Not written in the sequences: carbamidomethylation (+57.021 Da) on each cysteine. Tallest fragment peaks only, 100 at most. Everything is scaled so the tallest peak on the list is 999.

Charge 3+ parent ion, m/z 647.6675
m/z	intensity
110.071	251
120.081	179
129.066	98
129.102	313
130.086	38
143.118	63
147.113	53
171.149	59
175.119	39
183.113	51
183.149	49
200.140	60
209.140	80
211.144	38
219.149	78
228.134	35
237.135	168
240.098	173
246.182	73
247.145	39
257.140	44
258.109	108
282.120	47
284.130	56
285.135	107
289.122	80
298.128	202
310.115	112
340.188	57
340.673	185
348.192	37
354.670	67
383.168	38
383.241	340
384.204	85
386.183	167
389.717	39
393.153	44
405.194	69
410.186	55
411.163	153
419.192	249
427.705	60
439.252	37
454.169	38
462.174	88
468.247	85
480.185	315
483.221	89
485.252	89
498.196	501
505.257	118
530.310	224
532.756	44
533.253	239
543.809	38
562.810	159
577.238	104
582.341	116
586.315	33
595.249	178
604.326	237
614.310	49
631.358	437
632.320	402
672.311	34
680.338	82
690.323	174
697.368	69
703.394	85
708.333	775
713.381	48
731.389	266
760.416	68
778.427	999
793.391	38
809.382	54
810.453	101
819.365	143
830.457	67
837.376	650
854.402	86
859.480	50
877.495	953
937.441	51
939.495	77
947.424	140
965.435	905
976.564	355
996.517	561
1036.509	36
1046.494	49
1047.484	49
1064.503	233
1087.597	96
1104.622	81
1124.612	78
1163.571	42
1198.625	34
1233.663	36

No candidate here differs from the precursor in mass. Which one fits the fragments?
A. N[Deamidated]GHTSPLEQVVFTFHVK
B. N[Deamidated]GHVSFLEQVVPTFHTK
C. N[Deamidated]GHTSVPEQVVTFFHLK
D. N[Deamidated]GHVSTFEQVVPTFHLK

Candidate A. Looking at matched b and y ions, we get 26 for A, 2 for B, 4 for C and 2 for D.

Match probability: 99%
What each peak is: {"y(1) +K": 147.113, "y(2) +V": 246.182, "y(3) +H": 383.241, "y(4) +F": 530.310, "y(5) +T": 631.358, "y(6) +F": 778.427, "y(6)++": 389.717, "y(7) +V": 877.495, "y(7)++": 439.252, "y(8) +V": 976.564, "y(9) +Q": 1104.622, "y(10) +E": 1233.663, "b(3) +N[Deamidated]GH": 310.115, "b(4) +T": 411.163, "b(5) +S": 498.196, "b(6) +P": 595.249, "b(6)++": 298.128, "b(7) +L": 708.333, "b(7)++": 354.670, "b(8) +E": 837.376, "b(8)++": 419.192, "b(9) +Q": 965.435, "b(9)++": 483.221, "b(10) +V": 1064.503, "b(10)++": 532.756, "b(11) +V": 1163.571, "y(1)-H2O": 129.102, "y(1)-NH3": 130.086, "y(6)-H2O": 760.416, "y(7)-H2O": 859.480, "y(9)-NH3": 1087.597, "y(9)-H2O++": 543.809, "b(4)-H2O": 393.153, "b(5)-H2O": 480.185, "b(6)-H2O": 577.238, "b(6)-H2O++": 289.122, "b(7)-H2O": 690.323, "b(8)-H2O": 819.365, "b(8)-H2O++": 410.186, "b(9)-H2O": 947.424, "b(10)-H2O": 1046.494, "b(10)-NH3": 1047.484, "a(3)": 282.120, "a(4)": 383.168, "a(7)": 680.338, "a(8)": 809.382, "a(9)": 937.441, "a(10)": 1036.509, "int(PL-CO)": 183.149, "int(QV-CO)": 200.140, "int(HV-CO)": 209.140, "int(PL)": 211.144, "int(VF-CO)": 219.149, "int(QV)": 228.134, "int(HV)": 237.135, "int(EQ-H2O)": 240.098, "int(VF)": 247.145, "int(FH-CO)": 257.140, "int(EQ)": 258.109, "int(FH)": 285.135, "int(PLE)": 340.188, "int(VFT)": 348.192, "int(FHV)": 384.204, "int(TFH)": 386.183, "int(PLEQ)": 468.247, "int(TFHV)": 485.252, "int(FTFH)": 533.253, "imm. H": 110.071, "imm. F": 120.081}